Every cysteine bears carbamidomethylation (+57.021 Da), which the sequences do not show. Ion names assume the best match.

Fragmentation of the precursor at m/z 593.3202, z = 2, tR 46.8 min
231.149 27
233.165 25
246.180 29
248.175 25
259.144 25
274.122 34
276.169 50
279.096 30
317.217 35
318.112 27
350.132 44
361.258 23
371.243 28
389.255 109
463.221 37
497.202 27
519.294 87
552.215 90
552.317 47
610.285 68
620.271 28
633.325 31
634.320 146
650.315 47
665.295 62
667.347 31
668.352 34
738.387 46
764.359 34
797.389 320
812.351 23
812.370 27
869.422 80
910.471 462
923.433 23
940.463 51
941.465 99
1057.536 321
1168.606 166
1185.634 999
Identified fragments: {"246.180": "y2 +VK", "317.217": "y3 +A", "519.294": "y5 +AM", "634.320": "y6 +D", "797.389": "y7 +Y", "910.471": "y8 +I", "1057.536": "y9 +F", "276.169": "b2 +KF", "389.255": "b3 +I", "552.317": "b4 +Y", "667.347": "b5 +D", "738.387": "b6 +A", "869.422": "b7 +M", "940.463": "b8 +A", "259.144": "b2-NH3", "371.243": "b3-H2O", "650.315": "b5-NH3", "923.433": "b8-NH3", "248.175": "a2", "361.258": "a3", "1185.634": "precursor", "274.122": "int. AMA", "279.096": "int. YD", "318.112": "int. DAM", "350.132": "int. YDA", "463.221": "int. IYDA"}
Plausible peptides:
1) KFIYDAMAVK | 99%
Modified residues: none
Elemental formula: C56H88N12O14S
Theoretical neutral mass: 1184.6264 Da
Mass error: -0.4 ppm
Share of listed intensity explained: 81%
Bond coverage: 8 of 9
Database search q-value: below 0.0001
Observed mass: 1184.626 Da
Stretches of unproven order: V9-K10

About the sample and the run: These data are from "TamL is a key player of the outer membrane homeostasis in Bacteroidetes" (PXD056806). The sample was prepared from Flavobacterium johnsoniae. Experimental condition: medium: CYE medium. Proteins were cut into peptides with trypsin. Which instrument? timsTOF Pro.